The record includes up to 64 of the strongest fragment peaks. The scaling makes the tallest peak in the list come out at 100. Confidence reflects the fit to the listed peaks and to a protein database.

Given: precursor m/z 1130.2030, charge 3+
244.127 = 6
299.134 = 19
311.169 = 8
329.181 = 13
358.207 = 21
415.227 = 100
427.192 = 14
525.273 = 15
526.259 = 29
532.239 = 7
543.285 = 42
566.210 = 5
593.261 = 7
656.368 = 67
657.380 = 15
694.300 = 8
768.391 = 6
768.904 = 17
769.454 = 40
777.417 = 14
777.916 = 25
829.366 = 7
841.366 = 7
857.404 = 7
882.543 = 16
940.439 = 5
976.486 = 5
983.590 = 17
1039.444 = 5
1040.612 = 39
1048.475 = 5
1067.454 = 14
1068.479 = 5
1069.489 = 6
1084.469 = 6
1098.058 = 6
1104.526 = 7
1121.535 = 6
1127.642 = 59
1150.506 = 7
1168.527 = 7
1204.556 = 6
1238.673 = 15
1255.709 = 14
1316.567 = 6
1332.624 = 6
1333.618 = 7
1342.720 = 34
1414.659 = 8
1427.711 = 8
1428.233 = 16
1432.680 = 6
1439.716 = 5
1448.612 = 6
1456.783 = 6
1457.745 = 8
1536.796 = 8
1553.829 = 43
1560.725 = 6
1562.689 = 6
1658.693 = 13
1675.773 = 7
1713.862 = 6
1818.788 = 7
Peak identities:
mz,ion
358.21,y_3 +PNK
415.23,y_4 +G
543.29,y_5 +Q
656.37,y_6 +L
769.45,y_7 +L
882.54,y_8 +L
983.59,y_9 +T
1040.61,y_10 +G
1127.64,y_11 +S
1255.71,y_12 +Q
1342.72,y_13 +S
1456.78,y_14 +N
1553.83,y_15 +P
777.42,y_15++
1713.86,y_16 +C(cam)
329.18,b_3 +QVT
1332.62,b_11
1560.73,b_13 +VE
1675.77,b_14 +D
1067.45,b_18++
244.13,y_2-NH3
526.26,y_5-NH3
1238.67,y_12-NH3
1536.80,y_15-NH3
768.90,y_15-NH3++
311.17,b_3-H2O
532.24,b_5-NH3
1168.53,b_10-NH3
1414.66,b_12-NH3
1658.69,b_14-NH3
829.37,b_14-H2O++
1818.79,b_15-NH3
299.13,internal PNS
427.19,internal PNSQ
777.92,y_15++ isotope
1333.62,b_11 isotope
Peptide: QVTYGEDKYTFVEDC(cam)PNSQSGTLLLQGPNK
Est. probability: 99%
PTMs: carbamidomethylation on C15
Formula: C147H226N38O52S
Precursor mass error: -1.7 ppm
Intensity explained: 79%
Backbone bonds with an ion: 17 of 29
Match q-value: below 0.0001
Protein match: Uncharacterized protein (PTTT1_LOCUS22563, A0A8J9X3V6)
Location: 184-213

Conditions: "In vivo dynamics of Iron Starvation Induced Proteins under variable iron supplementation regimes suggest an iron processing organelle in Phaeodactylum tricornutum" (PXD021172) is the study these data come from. Sample source (organism): Phaeodactylum tricornutum. Sample details: material: cells. Protease: trypsin. Spectra were acquired on Q Exactive Plus.